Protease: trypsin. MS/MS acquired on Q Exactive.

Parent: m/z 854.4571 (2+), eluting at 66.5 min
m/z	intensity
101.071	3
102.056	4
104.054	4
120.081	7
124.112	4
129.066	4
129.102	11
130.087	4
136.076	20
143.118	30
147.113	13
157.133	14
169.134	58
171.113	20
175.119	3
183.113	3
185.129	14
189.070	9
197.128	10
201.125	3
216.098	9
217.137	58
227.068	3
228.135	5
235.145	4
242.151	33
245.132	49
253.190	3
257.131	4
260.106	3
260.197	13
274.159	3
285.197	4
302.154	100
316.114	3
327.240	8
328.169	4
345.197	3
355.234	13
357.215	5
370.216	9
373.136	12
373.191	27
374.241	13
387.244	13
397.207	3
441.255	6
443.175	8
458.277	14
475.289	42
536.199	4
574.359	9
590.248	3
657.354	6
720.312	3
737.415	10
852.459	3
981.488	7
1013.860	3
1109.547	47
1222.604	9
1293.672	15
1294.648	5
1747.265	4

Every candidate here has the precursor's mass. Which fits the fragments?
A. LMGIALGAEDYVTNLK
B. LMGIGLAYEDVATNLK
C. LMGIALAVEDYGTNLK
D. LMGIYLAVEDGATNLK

LMGIALGAEDYVTNLK, option A.

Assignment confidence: 0.99
Assigned peaks:
- int GA-CO, 101.07
- imm. E, 102.06
- imm. M, 104.05
- int GA, 129.07
- y1-H2O, 129.10
- y1-NH3, 130.09
- imm. Y, 136.08
- int GI-CO, 143.12
- y1, 147.11
- int IA-CO, 157.13
- int GI, 171.11
- int VT-H2O, 183.11
- int IA, 185.13
- int MG, 189.07
- int VT, 201.13
- int TN, 216.10
- a2, 217.14
- int NL, 228.14
- int GIA, 242.15
- b2, 245.13
- y2, 260.20
- a3, 274.16
- b3, 302.15
- int AED, 316.11
- int GIAL, 355.23
- y3-NH3, 357.22
- int GAED, 373.14
- int MGIA, 373.19
- y3, 374.24
- y4, 475.29
- y5, 574.36
- y6, 737.42
- y7, 852.46
- y8, 981.49
- y10, 1109.55
- y12, 1293.67